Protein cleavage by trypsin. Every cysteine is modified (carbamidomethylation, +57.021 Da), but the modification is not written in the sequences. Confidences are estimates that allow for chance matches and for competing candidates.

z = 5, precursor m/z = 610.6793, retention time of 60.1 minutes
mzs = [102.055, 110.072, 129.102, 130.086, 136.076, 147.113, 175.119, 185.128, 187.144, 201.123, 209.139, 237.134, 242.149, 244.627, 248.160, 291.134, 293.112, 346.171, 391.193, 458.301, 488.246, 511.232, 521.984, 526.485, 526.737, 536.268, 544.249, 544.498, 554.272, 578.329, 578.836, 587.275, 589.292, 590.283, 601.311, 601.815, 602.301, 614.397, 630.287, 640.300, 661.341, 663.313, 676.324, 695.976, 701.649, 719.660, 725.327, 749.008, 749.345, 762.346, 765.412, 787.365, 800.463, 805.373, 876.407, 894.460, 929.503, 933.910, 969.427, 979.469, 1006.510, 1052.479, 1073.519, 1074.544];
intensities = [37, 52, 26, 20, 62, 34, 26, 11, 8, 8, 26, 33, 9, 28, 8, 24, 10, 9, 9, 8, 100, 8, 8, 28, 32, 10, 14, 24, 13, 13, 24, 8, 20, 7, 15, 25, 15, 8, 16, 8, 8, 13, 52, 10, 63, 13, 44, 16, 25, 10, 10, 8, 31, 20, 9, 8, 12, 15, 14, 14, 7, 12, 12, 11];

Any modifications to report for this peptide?
None to report.

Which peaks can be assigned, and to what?
175.119	y1
391.193	y3
488.246	y4
244.627	y4²⁺
589.292	y5
676.324	y6
805.373	y7
876.407	y8
237.134	b2
554.272	b5
346.171	b6²⁺
511.232	b10²⁺
587.275	b17³⁺
630.287	b18³⁺
663.313	b19³⁺
701.649	b20³⁺
725.327	b21³⁺
749.008	b22³⁺
787.365	y7-H2O
536.268	b5-H2O
209.139	a2
102.055	E immonium
110.072	H immonium
749.345	b22³⁺ isotope

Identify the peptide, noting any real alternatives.
- HVMSVHASGDASHTARDEVDAAESTPTDR | very high, 99%

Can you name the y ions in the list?
y1, y3, y4, y5, y6, y7 and y8.